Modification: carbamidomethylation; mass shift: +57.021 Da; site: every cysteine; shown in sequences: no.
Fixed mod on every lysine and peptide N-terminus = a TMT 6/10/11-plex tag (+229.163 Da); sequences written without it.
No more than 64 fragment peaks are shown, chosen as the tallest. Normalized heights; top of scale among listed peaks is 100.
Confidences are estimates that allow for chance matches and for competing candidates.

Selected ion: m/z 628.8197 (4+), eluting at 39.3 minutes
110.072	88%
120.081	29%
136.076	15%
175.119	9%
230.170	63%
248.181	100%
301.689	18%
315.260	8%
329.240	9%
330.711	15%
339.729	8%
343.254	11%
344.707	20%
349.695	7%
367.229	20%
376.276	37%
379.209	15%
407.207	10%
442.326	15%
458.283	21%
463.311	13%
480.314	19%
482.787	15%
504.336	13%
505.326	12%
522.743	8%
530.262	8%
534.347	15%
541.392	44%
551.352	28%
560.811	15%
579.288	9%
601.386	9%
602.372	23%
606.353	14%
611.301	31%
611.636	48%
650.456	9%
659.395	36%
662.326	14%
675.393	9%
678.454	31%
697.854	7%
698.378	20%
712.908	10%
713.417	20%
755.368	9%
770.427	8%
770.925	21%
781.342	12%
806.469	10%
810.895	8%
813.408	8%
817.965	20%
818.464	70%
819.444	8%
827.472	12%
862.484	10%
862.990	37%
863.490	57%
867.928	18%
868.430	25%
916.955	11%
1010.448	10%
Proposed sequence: HLAHFGIDMLHTQGTEN[Deamidated]GFR picked at isotope +1 - 35% or another sequence or form - 65%
Fragment ions: y1 = 175.119; y3 = 379.209; y7 = 781.342; y9 = 1010.448; b1 = 367.229; b2 = 480.314; b3 = 551.352; b4^2 = 344.707; b8^2 = 560.811; imm H = 110.072; imm F = 120.081; tag ion = 230.170

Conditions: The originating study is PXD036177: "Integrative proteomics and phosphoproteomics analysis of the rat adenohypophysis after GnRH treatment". Source species: Rattus norvegicus. Sample details: material: adenohypophysis; multiplexed conditions: negative control and GnRH (gonadorelin) treated. Cleavage enzyme: trypsin. Note that the data were acquired on Q Exactive HF with HCD fragmentation.